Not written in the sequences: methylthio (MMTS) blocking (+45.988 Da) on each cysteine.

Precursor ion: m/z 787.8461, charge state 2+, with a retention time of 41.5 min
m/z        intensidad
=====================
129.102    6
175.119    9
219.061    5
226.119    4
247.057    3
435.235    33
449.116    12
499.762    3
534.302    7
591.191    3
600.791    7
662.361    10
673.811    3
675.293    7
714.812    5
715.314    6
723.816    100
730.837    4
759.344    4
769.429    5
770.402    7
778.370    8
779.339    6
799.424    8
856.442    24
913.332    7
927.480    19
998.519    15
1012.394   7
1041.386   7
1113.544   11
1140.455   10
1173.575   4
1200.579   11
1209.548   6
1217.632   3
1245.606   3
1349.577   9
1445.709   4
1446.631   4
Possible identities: {"GAPCSDAAGHQVPYR": 0.99}
Precursor error: +0.7 ppm
Matched intensity: 84%
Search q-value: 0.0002
Protein match: Di-N-acetylchitobiase (Ctbs, Q01460)
Organism: Rattus norvegicus
Precursor neutral mass: 1573.678 Da
Peak assignments:
mz,ion
175.12,y1+
435.24,y3+
534.30,y4+
662.36,y5+
799.42,y6+
856.44,y7+
927.48,y8+
998.52,y9+
499.76,y9++
1113.54,y10+
1200.58,y11+
600.79,y11++
1349.58,y12+
675.29,y12++
1446.63,y13+
723.82,y13++
226.12,b3+
913.33,b10+
1041.39,b11+
1140.46,b12+
714.81,y13-H2O++
779.34,p-NH3++
219.06,internal PC-CO
247.06,internal PC
449.12,internal PCSD
591.19,internal PCSDAA
715.31,y13-H2O++ isotope

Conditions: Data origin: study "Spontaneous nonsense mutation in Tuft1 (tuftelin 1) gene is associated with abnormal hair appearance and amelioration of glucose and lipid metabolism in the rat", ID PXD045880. The origin of the sample is Rattus norvegicus. Enzymatic digestion was performed using trypsin. Run on Orbitrap Exploris 480, fragmented with HCD.